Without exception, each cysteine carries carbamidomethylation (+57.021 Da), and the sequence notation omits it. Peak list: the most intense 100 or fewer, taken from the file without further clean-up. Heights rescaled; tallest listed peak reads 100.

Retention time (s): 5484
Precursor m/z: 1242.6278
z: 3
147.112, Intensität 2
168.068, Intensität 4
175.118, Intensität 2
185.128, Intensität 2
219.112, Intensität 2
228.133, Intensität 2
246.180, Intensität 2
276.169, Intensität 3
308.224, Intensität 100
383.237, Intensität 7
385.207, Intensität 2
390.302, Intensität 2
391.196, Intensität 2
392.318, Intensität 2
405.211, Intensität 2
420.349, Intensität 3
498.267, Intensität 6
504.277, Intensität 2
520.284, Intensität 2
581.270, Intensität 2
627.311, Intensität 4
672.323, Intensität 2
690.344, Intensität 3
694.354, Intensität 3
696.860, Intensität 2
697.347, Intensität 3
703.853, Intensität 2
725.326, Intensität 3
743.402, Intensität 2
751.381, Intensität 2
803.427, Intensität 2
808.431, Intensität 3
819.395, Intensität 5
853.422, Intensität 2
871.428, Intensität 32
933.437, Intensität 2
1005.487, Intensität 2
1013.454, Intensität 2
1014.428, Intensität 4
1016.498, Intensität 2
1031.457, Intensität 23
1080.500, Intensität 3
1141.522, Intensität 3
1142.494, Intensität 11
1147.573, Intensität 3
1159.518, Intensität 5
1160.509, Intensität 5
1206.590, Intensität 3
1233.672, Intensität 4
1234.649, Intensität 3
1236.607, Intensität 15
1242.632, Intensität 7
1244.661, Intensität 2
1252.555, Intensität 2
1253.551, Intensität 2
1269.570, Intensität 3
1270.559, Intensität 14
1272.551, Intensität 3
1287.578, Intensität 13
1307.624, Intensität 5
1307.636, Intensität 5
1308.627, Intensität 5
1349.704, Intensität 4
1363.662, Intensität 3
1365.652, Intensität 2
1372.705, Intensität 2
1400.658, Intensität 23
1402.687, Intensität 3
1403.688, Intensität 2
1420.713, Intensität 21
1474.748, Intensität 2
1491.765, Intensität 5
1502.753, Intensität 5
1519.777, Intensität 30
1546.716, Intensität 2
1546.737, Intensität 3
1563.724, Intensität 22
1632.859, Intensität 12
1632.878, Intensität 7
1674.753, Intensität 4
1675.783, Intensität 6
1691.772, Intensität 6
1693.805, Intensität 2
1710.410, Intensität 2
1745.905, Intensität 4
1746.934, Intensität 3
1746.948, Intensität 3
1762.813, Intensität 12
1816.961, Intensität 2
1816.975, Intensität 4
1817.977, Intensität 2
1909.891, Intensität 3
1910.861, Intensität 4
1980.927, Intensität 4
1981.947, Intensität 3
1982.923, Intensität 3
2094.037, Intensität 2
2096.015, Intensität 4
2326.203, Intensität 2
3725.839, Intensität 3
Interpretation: FKDLGEENFK[+27.9949]ALVLIAFAQYLQQCPFEDHVK (90%)
Modifications: formylation on K10; Mass error: +0.4 ppm; Cleavages seen: 27 of 30; Protein match: Albumin (ALB, P02768); Taxon: Homo sapiens; Observed mass: 3724.862 Da; Order taken from the database: F1-K2, G5-E6, P25-F26
Peak assignments:
mz,ion
147.11,y(1)
185.13,int(AL)
219.11,int(AF)
228.13,int(K[+27.9949]A)
246.18,y(2)
276.17,b(2)
383.24,y(3)
391.20,b(3)
405.21,int(QYL)
498.27,y(4)
504.28,b(4)
627.31,y(5)
672.32,b(6)-H2O
690.34,b(6)
725.33,int(PFEDHV)
751.38,b(13)-H2O²⁺
808.43,b(14)-NH3²⁺
819.40,b(7)
853.42,y(7)-H2O
871.43,y(7)
933.44,b(8)
1013.45,y(8)-H2O
1014.43,y(8)-NH3
1031.46,y(8)
1080.50,b(9)
1141.52,y(9)-H2O
1142.49,y(9)-NH3
1159.52,y(9)
1236.61,b(10)
1242.63,prec³⁺
1269.57,y(10)-H2O
1270.56,y(10)-NH3
1287.58,y(10)
1307.62,b(11)
1308.63,b(11) isotope
1400.66,y(11)
1402.69,b(12)-H2O
1403.69,b(12)-H2O isotope
1420.71,b(12)
1502.75,b(13)-NH3
1519.78,b(13)
1546.72,y(12)-NH3
1563.72,y(12)
1632.86,b(14)
1674.75,y(13)-NH3
1691.77,y(13)
1762.81,y(14)
1816.98,b(16)
1817.98,b(16) isotope
1909.89,y(15)
1980.93,y(16)
1981.95,y(16) isotope
2094.04,y(17)
2326.20,b(20)
3725.84,prec

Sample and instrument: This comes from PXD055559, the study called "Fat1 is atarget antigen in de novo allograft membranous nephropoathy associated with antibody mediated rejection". Species of origin: Homo sapiens. Recorded for this sample: material: kidney allograft glomeruli (laser-microdissected, FFPE). The digestion used trypsin. The instrument used was Q Exactive.